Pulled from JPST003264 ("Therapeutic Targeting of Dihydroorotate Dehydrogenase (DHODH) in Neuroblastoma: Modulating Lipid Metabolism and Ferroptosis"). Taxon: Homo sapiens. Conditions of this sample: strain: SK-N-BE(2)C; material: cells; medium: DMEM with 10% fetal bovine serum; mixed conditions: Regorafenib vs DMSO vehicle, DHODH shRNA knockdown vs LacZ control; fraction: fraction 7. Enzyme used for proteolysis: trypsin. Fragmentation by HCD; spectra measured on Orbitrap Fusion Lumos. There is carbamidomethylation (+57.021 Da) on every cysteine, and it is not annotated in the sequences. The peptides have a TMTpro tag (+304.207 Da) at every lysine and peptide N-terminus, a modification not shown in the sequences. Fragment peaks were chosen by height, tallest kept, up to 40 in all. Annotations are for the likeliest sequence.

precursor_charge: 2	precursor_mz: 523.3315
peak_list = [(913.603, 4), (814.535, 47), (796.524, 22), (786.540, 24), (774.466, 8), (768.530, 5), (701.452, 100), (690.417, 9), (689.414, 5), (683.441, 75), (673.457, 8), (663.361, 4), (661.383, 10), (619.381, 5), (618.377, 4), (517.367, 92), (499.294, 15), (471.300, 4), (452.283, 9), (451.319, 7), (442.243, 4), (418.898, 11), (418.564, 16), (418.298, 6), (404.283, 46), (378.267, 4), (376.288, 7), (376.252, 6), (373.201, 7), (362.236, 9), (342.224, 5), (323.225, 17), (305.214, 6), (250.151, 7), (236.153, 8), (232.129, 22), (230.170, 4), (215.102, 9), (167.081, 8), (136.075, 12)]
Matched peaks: {"418.30": "b1 +I", "517.37": "b2 +V", "305.21": "intact tag"}
Best candidate: IVPGAVSV (prob. 80%); alternatively another sequence or form (prob. 20%)
Measured neutral mass: 1044.648 Da